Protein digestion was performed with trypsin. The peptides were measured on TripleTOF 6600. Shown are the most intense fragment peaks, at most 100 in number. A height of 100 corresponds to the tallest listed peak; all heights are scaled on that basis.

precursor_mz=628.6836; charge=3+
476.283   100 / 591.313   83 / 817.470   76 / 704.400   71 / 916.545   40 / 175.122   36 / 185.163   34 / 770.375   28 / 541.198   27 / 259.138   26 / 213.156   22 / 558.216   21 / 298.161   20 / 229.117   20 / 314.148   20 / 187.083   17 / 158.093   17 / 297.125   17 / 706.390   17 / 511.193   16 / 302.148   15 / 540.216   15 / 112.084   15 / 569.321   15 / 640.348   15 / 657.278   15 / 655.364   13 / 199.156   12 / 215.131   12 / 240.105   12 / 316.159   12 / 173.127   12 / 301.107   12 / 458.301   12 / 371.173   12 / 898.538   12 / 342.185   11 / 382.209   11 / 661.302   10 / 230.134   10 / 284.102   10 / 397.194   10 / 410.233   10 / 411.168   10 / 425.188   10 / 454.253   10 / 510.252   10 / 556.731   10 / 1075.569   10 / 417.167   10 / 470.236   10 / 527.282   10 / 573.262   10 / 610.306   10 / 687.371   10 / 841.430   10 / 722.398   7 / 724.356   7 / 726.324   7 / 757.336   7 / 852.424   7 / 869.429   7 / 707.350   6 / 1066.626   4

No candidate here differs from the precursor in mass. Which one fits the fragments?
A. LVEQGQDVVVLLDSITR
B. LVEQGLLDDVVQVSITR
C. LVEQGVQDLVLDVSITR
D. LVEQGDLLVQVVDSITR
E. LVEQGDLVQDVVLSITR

Choice A, LVEQGQDVVVLLDSITR.

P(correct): 0.99
Ion assignments:
- y(4), 476.28
- y(5), 591.31
- y(7), 817.47
- y(6), 704.40
- y(8), 916.55
- y(1), 175.12
- a(2), 185.16
- b(7), 770.38
- y(2)-NH3, 259.14
- b(2), 213.16
- int VE, 229.12
- int QGQ, 314.15
- y(1)-NH3, 158.09
- y(8)-H2O, 898.54
- y(4)-NH3^2, 230.13
- b(5)-NH3, 510.25
- b(5), 527.28
- y(6)-NH3, 687.37
- b(8)-NH3, 852.42
- b(8), 869.43